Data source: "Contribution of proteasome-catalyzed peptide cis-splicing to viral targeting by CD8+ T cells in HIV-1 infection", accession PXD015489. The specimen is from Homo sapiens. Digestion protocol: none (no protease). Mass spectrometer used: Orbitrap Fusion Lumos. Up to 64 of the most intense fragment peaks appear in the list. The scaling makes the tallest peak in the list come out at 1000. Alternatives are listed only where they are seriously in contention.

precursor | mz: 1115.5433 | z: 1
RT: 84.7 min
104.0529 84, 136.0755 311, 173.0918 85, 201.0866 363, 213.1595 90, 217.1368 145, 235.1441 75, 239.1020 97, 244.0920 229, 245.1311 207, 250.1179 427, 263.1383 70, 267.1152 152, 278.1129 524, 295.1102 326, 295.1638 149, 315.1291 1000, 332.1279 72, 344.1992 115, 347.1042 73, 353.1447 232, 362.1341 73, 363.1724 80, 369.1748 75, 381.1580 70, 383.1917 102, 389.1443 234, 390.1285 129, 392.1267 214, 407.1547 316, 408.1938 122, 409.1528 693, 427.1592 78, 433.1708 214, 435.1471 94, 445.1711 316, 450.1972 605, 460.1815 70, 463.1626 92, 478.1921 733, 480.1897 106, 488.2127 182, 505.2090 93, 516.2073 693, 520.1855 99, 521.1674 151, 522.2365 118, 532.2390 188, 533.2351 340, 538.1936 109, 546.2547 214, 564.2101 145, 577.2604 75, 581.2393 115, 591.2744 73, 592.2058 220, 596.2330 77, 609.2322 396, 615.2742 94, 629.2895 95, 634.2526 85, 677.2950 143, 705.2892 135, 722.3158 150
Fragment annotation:
295.1638: y2 +YL
201.0866: b2 +AE
315.1291: b3 +N
478.1921: b4 +Y
609.2322: b5 +M
722.3158: b6 +I
460.1815: b4-H2O
592.2058: b5-NH3
705.2892: b6-NH3
173.0918: a2
450.1972: a4
581.2393: a5
344.1992: int. MIV
389.1443: int. ENY-H2O
407.1547: int. ENY
408.1938: int. YMI
409.1528: int. NYM
522.2365: int. NYMI
538.1936: int. ENYM
104.0529: M immonium
136.0755: Y immonium
ID: AENYMIVYL [high]
Elemental formula: C52H78N10O15S | Calculated monoisotopic mass: 1114.5369 Da | Precursor error: -0.8 ppm | Matched intensity: 46% | Backbone bonds with an ion: 6 of 8 | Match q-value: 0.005 | Taxon: Homo sapiens | Residues the ladder does not order: A1-E2, Y8-L9